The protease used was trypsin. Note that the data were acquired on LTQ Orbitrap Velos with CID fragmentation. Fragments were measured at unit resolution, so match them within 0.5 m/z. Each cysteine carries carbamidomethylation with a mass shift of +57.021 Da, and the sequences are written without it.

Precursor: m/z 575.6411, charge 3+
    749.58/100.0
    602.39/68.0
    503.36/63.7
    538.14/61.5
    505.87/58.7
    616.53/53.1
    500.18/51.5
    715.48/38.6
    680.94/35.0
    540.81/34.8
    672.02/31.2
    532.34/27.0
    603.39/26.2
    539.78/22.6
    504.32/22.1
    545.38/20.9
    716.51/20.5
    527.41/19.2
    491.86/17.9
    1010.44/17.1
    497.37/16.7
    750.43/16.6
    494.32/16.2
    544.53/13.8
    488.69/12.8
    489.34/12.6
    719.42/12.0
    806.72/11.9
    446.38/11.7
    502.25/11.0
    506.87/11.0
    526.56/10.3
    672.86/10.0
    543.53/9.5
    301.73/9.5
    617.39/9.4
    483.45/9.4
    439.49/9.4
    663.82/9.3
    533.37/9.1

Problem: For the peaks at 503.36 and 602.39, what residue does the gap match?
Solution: Observed 99.03, residue mass 99.07, matched to valine (V).

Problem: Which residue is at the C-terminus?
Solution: Lysine, i.e. K.

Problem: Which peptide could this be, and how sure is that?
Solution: INHEPQYQIVGGNKK
Posterior probability: 99%

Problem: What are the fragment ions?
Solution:
446.38  y4
503.36  y5
602.39  y6
301.73  y6(2+)
715.48  y7
616.53  y11(2+)
680.94  y12(2+)
749.58  y13(2+)
500.18  y13(3+)
806.72  y14(2+)
538.14  y14(3+)
494.32  b4
719.42  b6
1010.44  b8
505.87  b8(2+)
504.32  y5 isotope
603.39  y6 isotope
716.51  y7 isotope